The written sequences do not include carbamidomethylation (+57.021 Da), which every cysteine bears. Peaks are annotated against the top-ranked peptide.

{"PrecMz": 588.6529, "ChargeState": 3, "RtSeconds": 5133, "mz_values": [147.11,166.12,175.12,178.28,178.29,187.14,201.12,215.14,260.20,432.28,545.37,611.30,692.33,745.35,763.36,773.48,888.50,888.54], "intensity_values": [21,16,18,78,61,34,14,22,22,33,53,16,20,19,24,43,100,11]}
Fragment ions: 147.11 y1 +K, 260.20 y2 +I, 166.12 y3++ +A, 432.28 y4 +T, 545.37 y5 +L, 773.48 y7 +DL, 888.50 y8 +D, 215.14 b2 +TL, 692.33 b6, 763.36 b7 +A, 745.35 b7-H2O, 187.14 a2
Candidate sequences:
* TLQYGEALDDLLTAIK - confident, 99%
Mods: none
Theoretical neutral mass: 1762.9353 Da
Mass error: +0.9 ppm
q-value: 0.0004
Protein match: Dihydroorotate dehydrogenase (quinone) (pyrD, P0A7E2)
Position in protein: 183-198
Taxon: Escherichia coli
Precursor neutral mass: 1762.937 Da
Residues the ladder does not order: T1-L2, Q3-E6, D10-L11

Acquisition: organism=Escherichia coli. Conditions of this sample: run type: fraction series; strain: K12; material: affinity pull-down eluate from cell lysate; genotype: SPA-tagged yacL; treatment: anti-FLAG pull-down, bait YacL; extract: sulfo-SDA crosslinked tryptic peptides, peptide size exclusion fraction; fraction: SEC fraction 09. The peptides result from digestion with trypsin. For these measurements the instrument was Orbitrap Fusion Lumos.